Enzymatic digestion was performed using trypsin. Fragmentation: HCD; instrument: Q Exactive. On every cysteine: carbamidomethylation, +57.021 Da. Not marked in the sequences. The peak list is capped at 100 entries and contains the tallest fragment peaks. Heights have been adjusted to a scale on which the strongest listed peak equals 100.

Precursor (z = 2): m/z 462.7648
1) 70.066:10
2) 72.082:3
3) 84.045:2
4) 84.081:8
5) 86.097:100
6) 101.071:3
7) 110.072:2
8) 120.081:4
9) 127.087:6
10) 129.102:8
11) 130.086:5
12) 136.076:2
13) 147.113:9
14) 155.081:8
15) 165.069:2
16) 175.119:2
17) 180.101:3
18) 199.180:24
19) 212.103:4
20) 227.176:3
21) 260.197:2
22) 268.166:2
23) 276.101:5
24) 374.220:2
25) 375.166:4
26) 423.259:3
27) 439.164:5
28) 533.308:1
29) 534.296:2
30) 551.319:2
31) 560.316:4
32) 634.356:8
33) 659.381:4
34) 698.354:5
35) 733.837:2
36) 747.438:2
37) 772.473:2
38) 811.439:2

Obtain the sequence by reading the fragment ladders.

At charge 2+, a precursor m/z of 462.7648 gives a neutral mass of 923.515 Da.

y series (read from the C-terminus; start 19.018, water plus a proton):
y1 147.113: +128.095 = K
y2 260.197: +113.084 = L/I
y3 423.259: +163.062 = Y
y4 551.319: +128.060 = Q
y5 698.354: +147.035 = M(+15.99)
y6 811.439: +113.085 = L/I
Between the last y ion and the whole peptide (MH+): 113.08 = L/I

Peptide: LIM[Oxidation]QYLK | calculated mass: 923.515 Da. Caveat: nothing in these steps tells L from I.

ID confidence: 0.99
Peak assignments: 147.113: y1, 260.197: y2, 423.259: y3, 551.319: y4, 698.354: y5, 811.439: y6, 227.176: b2, 129.102: y1-H2O, 130.086: y1-NH3, 533.308: y4-H2O, 534.296: y4-NH3, 634.356: y5-CH4SO, 747.438: y6-CH4SO, 199.180: a2, 276.101: internal M[Oxidation]Q, 439.164: internal M[Oxidation]QY, 84.045: Q-NH3 immonium, 84.081: K-NH3 immonium, 86.097: L/I immonium, 101.071: Q immonium, 136.076: Y immonium